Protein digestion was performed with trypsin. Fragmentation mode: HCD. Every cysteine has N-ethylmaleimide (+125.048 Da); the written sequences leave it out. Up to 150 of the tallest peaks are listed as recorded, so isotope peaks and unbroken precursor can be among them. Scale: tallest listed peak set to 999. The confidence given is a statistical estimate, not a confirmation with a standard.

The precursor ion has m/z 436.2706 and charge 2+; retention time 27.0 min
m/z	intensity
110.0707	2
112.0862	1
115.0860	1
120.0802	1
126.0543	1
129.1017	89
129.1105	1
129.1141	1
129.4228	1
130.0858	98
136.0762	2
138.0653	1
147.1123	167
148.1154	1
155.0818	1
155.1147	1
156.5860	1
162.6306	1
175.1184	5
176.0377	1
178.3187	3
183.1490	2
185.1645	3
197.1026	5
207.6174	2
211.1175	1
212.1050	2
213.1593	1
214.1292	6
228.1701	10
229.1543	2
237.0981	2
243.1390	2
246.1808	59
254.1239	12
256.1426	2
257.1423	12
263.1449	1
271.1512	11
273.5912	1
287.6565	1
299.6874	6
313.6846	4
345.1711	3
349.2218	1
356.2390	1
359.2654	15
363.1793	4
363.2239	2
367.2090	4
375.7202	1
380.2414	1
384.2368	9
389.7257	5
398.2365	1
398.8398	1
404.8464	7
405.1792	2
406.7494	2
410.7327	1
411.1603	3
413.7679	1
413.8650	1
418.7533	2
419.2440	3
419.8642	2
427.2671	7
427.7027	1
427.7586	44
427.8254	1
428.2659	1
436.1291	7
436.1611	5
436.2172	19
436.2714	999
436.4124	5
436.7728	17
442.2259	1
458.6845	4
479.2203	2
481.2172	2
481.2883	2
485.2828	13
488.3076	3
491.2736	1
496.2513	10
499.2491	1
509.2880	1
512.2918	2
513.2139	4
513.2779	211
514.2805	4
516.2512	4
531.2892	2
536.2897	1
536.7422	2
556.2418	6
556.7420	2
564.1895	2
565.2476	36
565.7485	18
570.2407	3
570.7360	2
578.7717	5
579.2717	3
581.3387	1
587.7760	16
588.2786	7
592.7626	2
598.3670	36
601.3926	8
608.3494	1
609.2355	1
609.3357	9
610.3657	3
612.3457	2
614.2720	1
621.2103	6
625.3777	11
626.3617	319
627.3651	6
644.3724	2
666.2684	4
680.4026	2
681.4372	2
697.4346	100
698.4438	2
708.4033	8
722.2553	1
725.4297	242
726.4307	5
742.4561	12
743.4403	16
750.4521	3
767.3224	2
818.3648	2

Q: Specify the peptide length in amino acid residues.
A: 7 residues in total.

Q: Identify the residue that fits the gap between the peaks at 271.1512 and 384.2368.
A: Observed 113.0856, residue mass 113.0841, matched to leucine or isoleucine (L/I).

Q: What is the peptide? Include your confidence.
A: NRLEIVK (confidence 0.99)

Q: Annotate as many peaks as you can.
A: 112.09 = Imm-R-17, 129.10 = y1-18, 129.11 = Imm-R, 130.09 = y1-17, 147.11 = y1, 148.12 = y1 M+1, 185.16 = int(IV-28), 213.16 = int(IV), 228.17 = y2-18, 229.15 = y2-17, 246.18 = y2, 254.12 = b2-17, 257.14 = b4^2, 271.15 = b2, 313.68 = b5^2, 356.24 = a3, 359.27 = y3, 367.21 = b3-17, 384.24 = b3, 427.27 = precursor-18^2, 427.76 = precursor-17^2, 436.27 = precursor^2, 436.77 = precursor^2 M+1, 485.28 = a4, 488.31 = y4, 496.25 = b4-17, 513.28 = b4, 514.28 = b4 M+1, 598.37 = a5, 601.39 = y5, 608.35 = b5-18, 609.34 = b5-17, 626.36 = b5, 627.37 = b5 M+1, 697.43 = a6, 698.44 = a6 M+1, 708.40 = b6-17, 725.43 = b6, 726.43 = b6 M+1

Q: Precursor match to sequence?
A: -2.4 ppm, based on a calculated m/z of 436.2716.

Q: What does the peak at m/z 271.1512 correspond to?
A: The ion at m/z 271.1512 is b2, corresponding to the first 2 residues (NR), charge 1+.